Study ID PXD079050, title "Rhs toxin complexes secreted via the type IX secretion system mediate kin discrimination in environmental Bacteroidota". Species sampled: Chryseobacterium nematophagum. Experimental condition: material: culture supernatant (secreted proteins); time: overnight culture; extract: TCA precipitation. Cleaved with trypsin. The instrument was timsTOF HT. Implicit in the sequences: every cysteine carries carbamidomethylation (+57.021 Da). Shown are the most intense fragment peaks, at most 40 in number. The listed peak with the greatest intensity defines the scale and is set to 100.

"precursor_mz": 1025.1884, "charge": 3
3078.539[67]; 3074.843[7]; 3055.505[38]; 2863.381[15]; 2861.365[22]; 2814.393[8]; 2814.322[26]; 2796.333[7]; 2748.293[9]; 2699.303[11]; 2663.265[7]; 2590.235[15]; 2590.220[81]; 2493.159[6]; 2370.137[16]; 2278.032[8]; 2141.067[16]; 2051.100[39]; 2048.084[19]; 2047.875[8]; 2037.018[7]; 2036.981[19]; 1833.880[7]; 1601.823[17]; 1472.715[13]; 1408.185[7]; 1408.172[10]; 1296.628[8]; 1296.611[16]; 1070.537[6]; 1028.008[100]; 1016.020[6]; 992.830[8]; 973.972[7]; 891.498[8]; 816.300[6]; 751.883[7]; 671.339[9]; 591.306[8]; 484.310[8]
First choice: VILSAPSKDDTPMFVMGVNHTELTDDIK, probability 99%
PTMs: none | Molecular formula: C134H217N33O45S2 | Calculated mass: 3072.5148 Da | Share of listed intensity explained: 37% | Bond coverage: 14 of 27 | From protein: Glyceraldehyde-3-phosphate dehydrogenase (gap, A0A3M7L5I1) | Position in protein: 118-145 | Taxon: Chryseobacterium nematophagum
Matched peaks: 484.310 b5; 591.306 y5; 671.339 y12^2; 751.883 b14^2; 973.972 y17^2; 1070.537 b20^2; 1472.715 y13; 1601.823 b15; 2278.032 y20; 2370.137 b22; 2493.159 y22; 2590.220 y23; 2699.303 b25; 2748.293 y25; 2796.333 b26-H2O; 2814.322 b26; 2861.365 y26